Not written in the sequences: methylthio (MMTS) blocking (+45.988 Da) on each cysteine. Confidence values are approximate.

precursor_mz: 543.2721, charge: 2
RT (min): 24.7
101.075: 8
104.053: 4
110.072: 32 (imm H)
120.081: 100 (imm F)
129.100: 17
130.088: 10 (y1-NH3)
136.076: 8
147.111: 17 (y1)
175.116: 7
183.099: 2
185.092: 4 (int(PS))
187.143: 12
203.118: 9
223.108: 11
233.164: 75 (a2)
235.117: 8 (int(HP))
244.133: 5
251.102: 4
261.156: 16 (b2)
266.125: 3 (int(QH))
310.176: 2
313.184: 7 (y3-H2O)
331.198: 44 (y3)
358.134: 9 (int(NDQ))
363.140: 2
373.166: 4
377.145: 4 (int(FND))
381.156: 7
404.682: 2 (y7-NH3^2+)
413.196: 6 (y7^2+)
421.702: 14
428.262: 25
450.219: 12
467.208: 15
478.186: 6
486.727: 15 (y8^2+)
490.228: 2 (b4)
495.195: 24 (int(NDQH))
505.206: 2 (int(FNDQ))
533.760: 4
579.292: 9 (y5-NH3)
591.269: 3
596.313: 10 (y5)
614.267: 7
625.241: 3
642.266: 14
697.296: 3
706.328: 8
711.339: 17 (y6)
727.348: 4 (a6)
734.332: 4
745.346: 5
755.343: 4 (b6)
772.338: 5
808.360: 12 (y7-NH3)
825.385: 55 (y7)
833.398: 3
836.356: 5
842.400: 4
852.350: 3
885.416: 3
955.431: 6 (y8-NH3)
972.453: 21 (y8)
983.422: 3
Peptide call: LFNDQHPSK
P(correct): 99%
Modifications: none; Elemental formula: C48H72N14O15; Cleavages seen: 6 of 8; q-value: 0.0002; Precursor neutral mass: 1084.530 Da

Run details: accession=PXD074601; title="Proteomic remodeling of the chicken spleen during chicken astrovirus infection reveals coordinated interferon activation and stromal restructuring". The sample material stems from Gallus gallus. Sample conditions: strain: specific-pathogen-free White Leghorn; material: spleen; time: 4 days post-infection. Digestion was done with trypsin. These spectra were measured on Q Exactive.